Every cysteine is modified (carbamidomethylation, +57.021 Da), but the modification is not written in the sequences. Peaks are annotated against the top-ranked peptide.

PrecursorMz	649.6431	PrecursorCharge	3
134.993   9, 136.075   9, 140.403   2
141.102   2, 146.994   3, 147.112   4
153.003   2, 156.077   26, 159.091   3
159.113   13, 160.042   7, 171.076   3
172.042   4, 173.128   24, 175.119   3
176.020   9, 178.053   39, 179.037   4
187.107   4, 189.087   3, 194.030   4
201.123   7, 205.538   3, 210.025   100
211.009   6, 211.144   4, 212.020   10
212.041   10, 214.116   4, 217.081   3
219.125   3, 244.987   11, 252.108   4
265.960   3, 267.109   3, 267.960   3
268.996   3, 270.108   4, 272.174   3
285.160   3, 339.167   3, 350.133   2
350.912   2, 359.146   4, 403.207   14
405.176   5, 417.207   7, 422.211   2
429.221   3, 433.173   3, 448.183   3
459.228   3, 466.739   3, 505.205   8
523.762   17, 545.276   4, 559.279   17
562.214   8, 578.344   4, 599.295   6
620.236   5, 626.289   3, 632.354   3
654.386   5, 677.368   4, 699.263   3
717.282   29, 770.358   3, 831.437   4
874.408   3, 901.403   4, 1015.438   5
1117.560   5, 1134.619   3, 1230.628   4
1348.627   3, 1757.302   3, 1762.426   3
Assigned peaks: y1 = 156.077 | y3 = 448.183 | y4 = 505.205 | y5 = 620.236 | y6 = 717.282 | y6^2 = 359.146 | y8 = 901.403 | y9 = 1015.438 | y11^2 = 626.289 | y12 = 1348.627 | b2 = 201.123 | b5 = 599.295 | b7^2 = 417.207 | b8^2 = 466.739 | b9^2 = 523.762 | b10 = 1117.560 | b10^2 = 559.279 | b11 = 1230.628 | y2-H2O = 267.109 | y6-H2O = 699.263 | a2 = 173.128 | internal PDG = 270.108 | internal GYE = 350.133 | internal HVNA = 422.211 | internal PDGY = 433.173 | internal PDGYE = 562.214 | internal PHVNAL = 632.354 | immonium Y = 136.075
Assignment: SLFHNPHVNALPDGYEH (0.99)
PTMs: none; Theoretical neutral mass: 1945.9071 Da; Bonds covered: 12 of 16; From protein: Levy, isoform A (levy, Q9W1N3); Position in protein: 93-109; Stretches of unproven order: S1-L2, F3-N5, Y15-E16

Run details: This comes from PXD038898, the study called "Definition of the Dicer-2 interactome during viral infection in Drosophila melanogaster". Species sampled: Drosophila melanogaster. Conditions of this sample: material: whole adult flies; extract: anti-GFP immunoprecipitate. Proteolysis: trypsin. The spectra were recorded on Q Exactive.